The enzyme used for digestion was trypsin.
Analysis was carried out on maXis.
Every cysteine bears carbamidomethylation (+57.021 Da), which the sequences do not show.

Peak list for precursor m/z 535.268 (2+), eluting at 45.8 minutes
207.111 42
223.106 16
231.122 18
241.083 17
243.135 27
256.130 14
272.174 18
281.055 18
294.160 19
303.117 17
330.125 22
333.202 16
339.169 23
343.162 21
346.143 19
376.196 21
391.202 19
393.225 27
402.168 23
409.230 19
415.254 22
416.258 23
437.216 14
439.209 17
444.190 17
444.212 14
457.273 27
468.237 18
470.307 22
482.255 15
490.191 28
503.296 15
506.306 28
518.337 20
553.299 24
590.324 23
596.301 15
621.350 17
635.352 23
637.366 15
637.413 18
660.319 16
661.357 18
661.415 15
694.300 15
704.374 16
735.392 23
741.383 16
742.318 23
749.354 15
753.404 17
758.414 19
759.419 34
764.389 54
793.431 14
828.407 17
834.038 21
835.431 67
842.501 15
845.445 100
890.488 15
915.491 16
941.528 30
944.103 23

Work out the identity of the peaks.
207.111,a_2
376.196,y_3-NH3
393.225,y_3
506.306,y_4
635.352,y_5
764.389,y_6
835.431,y_7

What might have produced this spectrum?
SFAEEIFAR
Reliability: 99%